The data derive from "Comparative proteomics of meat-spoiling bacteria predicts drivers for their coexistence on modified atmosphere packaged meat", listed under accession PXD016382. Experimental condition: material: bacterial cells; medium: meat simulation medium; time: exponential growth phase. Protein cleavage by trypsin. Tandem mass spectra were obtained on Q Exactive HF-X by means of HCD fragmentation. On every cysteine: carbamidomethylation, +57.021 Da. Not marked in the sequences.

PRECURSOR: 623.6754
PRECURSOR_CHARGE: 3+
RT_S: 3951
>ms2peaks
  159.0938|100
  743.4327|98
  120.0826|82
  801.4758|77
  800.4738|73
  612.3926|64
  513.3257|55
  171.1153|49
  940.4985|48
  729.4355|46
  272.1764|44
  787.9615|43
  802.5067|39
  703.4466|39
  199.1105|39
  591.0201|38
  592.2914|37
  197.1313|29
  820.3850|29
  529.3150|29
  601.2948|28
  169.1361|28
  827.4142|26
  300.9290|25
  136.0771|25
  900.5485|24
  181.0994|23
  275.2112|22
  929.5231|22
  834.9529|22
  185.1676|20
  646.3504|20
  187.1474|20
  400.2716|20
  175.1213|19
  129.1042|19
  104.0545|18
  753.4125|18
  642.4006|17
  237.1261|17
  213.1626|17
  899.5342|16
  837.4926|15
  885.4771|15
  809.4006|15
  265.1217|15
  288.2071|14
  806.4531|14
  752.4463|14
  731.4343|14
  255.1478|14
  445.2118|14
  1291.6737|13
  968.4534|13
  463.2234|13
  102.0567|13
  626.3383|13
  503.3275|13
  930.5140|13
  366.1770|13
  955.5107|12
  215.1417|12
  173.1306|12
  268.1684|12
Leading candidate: LDHFLSNLWMVLQPR [very strong, 99%]
Modifications: none
Elemental formula: C87H133N23O21S
Theoretical neutral mass: 1867.9767 Da
Mass error: +14.8 ppm
Bonds covered: 9 of 14
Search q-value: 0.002
Precursor neutral mass: 1868.004 Da
Matched peaks:
mz,ion
104.0545,imm(M)
120.0826,imm(F)
159.0938,imm(W)
175.1213,y1
255.1478,y2-NH3
272.1764,y2
366.1770,b3
513.3257,y4
612.3926,y5
626.3383,b5
743.4327,y6
809.4006,b7-H2O
827.4142,b7
929.5231,y7
940.4985,b8